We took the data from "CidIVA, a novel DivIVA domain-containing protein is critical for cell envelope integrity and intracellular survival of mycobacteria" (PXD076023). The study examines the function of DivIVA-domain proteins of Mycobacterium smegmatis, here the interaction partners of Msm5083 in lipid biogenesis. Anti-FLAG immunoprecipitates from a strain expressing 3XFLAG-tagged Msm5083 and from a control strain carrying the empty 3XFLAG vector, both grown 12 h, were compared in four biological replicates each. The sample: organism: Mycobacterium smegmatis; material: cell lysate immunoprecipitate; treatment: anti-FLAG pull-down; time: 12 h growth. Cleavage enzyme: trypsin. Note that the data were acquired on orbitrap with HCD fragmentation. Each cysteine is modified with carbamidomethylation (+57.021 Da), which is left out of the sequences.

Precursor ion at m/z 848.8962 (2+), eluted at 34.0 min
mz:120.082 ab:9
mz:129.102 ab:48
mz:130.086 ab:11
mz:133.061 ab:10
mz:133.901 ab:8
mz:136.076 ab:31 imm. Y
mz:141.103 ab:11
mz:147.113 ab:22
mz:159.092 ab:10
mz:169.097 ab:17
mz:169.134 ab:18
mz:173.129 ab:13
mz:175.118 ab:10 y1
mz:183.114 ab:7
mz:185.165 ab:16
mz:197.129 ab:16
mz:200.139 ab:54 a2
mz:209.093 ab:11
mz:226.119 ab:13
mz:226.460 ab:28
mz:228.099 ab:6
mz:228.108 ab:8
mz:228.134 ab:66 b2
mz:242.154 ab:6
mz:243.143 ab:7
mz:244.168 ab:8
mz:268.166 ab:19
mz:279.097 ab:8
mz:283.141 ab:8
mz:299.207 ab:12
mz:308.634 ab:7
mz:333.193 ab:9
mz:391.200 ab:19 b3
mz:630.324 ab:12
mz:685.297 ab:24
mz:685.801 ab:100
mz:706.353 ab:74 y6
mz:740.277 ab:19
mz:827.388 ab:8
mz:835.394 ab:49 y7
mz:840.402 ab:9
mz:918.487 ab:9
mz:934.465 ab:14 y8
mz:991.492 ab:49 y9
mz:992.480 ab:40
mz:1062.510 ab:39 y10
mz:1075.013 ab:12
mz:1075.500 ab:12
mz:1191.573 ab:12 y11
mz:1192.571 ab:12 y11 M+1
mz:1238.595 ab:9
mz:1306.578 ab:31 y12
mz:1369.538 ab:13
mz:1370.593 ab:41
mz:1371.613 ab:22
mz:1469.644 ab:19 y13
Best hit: NLYDEAGVEPGDVYR
ID confidence: very strong, 99%
Mods: none
Chemical formula: C74H109N19O27
Precursor mass error: +2.2 ppm
Bond coverage: 9 of 14